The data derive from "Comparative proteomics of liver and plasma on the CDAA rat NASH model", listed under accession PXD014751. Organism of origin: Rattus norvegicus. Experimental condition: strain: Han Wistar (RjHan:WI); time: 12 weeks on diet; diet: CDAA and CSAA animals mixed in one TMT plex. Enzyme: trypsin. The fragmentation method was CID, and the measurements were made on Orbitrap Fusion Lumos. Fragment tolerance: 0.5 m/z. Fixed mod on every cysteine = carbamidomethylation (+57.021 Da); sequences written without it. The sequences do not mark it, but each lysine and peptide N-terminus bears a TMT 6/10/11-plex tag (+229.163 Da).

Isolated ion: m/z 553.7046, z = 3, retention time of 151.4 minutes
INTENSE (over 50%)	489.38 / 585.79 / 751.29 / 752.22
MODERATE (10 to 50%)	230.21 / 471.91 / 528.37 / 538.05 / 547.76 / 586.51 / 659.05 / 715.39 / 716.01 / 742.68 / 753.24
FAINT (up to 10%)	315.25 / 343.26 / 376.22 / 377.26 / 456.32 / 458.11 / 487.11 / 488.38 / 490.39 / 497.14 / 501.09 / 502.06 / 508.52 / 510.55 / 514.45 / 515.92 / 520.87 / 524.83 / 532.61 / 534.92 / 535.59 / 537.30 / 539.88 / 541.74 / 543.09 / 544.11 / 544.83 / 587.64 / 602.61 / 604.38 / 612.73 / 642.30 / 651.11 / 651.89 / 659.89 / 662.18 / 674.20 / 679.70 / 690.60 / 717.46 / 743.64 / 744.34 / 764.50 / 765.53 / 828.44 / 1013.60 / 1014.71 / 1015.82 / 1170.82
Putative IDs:
  LIEKLDIK (prob. 99%)
Mods: only the fixed ones; Calculated mass: 1658.0951 Da; Precursor mass error: -1.9 ppm; Share of listed intensity explained: 42%; Residues whose order the peaks leave open: none
Assignments: 376.22 = y1 +K; 489.38 = y2 +I; 604.38 = y3 +D; 717.46 = y4 +L; 538.05 = y5^2 +K; 602.61 = y6^2 +E; 659.05 = y7^2 +I; 343.26 = b1 +L; 456.32 = b2 +I; 471.91 = b4^2 +EK; 528.37 = b5^2 +L; 1170.82 = b6 +D; 585.79 = b6^2; 315.25 = a1; 547.76 = prec-18^3; 377.26 = y1+i; 490.39 = y2+i